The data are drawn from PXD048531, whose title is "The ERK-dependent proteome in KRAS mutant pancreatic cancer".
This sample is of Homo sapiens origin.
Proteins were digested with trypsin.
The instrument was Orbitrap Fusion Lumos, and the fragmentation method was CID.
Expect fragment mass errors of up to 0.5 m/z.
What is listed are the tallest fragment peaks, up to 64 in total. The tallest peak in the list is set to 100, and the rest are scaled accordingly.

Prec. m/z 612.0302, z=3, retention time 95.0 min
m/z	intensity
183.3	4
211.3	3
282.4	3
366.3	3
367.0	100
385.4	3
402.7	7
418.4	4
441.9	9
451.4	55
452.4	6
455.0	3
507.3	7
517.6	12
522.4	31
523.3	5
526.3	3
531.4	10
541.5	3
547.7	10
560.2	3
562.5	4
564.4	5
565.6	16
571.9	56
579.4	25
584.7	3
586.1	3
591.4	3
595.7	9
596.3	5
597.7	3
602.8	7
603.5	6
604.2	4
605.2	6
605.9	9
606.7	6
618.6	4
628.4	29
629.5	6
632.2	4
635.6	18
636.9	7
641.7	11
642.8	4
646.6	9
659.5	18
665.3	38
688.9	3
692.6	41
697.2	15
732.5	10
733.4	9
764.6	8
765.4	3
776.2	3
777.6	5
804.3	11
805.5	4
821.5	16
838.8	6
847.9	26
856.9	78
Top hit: [+304.2071]-LHDVLMELQK[+304.2071] [0.99]
Mods: a TMTpro tag on the N-terminus and a TMTpro tag on K10 | Chemical formula: C70[13C]14H142N16[15N]4O22S | Calculated monoisotopic mass: 1833.0679 Da | Precursor error: +0.5 ppm | Intensity explained: 29% | Bonds covered: 6 of 9 | Protein: Utrophin (UTRN, P46939) | Protein's organism: Homo sapiens | Observed mass: 1833.069 Da | Order taken from the database: H2-L5
Annotated peaks: 571.9: b7++ | 451.4: y1 | 692.6: y3 or b9++ | 628.4: b8++ | 579.4: y2 | 821.5: y4 | 441.9: b5++ | 507.3: b6++ | 452.4: y1 isotope | 418.4: b1